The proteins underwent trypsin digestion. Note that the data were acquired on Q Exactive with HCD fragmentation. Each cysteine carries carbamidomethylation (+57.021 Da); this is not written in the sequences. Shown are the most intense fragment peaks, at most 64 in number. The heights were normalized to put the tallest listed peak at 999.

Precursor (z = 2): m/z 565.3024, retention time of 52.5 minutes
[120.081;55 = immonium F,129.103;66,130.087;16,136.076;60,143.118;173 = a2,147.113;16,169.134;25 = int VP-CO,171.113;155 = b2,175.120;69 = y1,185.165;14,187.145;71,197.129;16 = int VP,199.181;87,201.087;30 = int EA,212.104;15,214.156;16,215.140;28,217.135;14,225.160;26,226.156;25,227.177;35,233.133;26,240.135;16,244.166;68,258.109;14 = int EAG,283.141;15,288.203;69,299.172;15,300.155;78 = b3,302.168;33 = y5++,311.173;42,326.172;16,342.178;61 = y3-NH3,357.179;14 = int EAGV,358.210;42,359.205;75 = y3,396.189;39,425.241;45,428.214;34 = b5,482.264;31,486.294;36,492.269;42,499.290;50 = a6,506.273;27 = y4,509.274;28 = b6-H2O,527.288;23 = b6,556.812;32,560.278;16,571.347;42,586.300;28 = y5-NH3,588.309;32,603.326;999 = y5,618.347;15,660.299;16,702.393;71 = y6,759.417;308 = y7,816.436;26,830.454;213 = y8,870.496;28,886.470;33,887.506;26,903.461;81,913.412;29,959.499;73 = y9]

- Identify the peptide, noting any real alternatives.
  * GLEAGVPFPSR [0.99]
Looks chimeric with: ILSCGELIPK (2+), giving y1 147.11, b2 227.18, y2 244.17, b6 660.30, y7 816.44, b8 886.47, y8 903.46